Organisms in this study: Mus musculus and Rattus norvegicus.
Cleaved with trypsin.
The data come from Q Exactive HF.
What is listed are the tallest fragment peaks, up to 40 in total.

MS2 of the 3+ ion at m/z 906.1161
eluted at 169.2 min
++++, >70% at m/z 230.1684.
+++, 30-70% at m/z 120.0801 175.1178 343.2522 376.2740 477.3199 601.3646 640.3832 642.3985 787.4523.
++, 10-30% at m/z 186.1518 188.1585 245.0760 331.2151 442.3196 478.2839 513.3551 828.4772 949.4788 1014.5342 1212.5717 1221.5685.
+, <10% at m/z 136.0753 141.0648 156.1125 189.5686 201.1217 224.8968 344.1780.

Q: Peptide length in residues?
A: 19 residues.

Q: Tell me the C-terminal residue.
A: Lysine (K).

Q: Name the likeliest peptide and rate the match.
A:
1. [TMT6plex]-LVAEWEGQDNDSDQLFYTK[TMT6plex] (prob. 99%)

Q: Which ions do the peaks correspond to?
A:
y1	376.2740
y2	477.3199
y3	640.3832
y4	787.4523
b1	343.2522
b2	442.3196
b3	513.3551
b4	642.3985
b5	828.4772
b7	1014.5342
Imm-F	120.0801
Imm-Y	136.0753
tag ion	230.1684

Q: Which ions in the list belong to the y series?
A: y1, y2, y3 and y4.

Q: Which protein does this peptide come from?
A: Procollagen-lysine,2-oxoglutarate 5-dioxygenase 1 (Plod1, Q63321, Rattus norvegicus), residues 168 to 186.